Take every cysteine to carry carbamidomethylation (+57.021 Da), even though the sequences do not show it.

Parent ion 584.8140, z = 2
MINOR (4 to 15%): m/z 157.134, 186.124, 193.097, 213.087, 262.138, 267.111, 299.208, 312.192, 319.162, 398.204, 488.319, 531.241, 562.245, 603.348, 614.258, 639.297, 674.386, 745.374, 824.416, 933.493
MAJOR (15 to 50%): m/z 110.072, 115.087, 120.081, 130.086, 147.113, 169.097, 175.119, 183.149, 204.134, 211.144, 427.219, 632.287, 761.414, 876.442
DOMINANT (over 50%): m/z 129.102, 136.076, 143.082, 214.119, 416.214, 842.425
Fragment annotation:
| m/z | ion |
|---|---|
| 214.12 | b(3) |
| 416.21 | y(4) |
| 842.43 | y(8) |
| 143.08 | b(2) |
| 129.10 | y(1)-H2O |
| 204.13 | y(2) |
| 147.11 | y(1) |
| 183.15 | LP-CO internal |
| 427.22 | PLTD internal |
| 211.14 | LP internal |
| 115.09 | a(2) |
| 130.09 | y(1)-NH3 |
| 632.29 | y(6) |
| 398.20 | y(4)-H2O |
| 186.12 | a(3) |
| 531.24 | y(5) |
| 745.37 | y(7) |
| 824.42 | y(8)-H2O |
| 639.30 | PLTDPD internal |
| 319.16 | y(3) |
| 213.09 | DP internal |
| 312.19 | PLT internal |
Call: AAALPLTDPDGK
Estimated confidence: secure, 99%
Formula: C51H85N13O18; Theoretical neutral mass: 1167.6136 Da; Error: -0.1 ppm; Explained intensity: 65%; Bond coverage: 10 of 11; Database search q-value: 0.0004; Measured neutral mass: 1167.613 Da

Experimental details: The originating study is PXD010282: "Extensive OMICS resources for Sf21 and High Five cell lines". The study covers Spodoptera frugiperda and Trichoplusia ni. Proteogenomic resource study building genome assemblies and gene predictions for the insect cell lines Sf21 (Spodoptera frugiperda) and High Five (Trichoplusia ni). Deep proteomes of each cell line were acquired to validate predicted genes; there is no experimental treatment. The sample: strain: Sf21; material: cells; extract: tryptic peptides, high pH reversed-phase prefractionated; method: MaxQuant Andromeda peak list, HCD FTMS. Digested with trypsin. Peaks come from MaxQuant's processed lists, in which most multiply charged fragments are given as 1+.